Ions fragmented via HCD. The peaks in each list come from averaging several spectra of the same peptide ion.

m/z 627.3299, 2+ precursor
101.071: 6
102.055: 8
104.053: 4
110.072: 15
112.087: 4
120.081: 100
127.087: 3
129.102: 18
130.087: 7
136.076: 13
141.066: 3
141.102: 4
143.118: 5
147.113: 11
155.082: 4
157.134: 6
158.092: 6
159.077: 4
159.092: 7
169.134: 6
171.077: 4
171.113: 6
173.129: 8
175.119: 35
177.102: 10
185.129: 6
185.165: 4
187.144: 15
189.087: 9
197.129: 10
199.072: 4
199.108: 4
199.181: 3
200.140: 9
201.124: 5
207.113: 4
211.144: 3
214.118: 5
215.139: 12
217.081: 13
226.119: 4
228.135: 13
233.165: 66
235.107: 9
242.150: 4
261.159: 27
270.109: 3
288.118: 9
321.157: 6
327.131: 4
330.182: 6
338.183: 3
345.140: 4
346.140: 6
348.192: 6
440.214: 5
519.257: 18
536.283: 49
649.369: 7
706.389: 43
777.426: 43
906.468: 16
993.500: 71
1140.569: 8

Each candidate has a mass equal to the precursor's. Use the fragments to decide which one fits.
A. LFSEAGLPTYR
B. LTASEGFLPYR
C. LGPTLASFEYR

Select A (LFSEAGLPTYR).

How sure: high
Marked peaks: 102.055 [immonium E], 112.087 [immonium R-NH3], 120.081 [immonium F], 136.076 [immonium Y], 143.118 [internal GL-CO], 158.092 [y1-NH3], 171.113 [internal GL], 175.119 [y1], 189.087 [internal SE-CO], 199.072 [internal SE-H2O], 199.108 [internal PT], 207.113 [internal FS-CO], 211.144 [internal LP], 217.081 [internal SE], 233.165 [a2], 235.107 [internal FS], 242.150 [internal AGL], 261.159 [b2], 270.109 [internal SEA-H2O], 288.118 [internal SEA], 321.157 [y2-NH3], 330.182 [b3-H2O], 338.183 [y2], 345.140 [internal SEAG], 348.192 [b3], 519.257 [y4-NH3], 536.283 [y4], 649.369 [y5], 706.389 [y6], 777.426 [y7], 906.468 [y8], 993.500 [y9], 1140.569 [y10]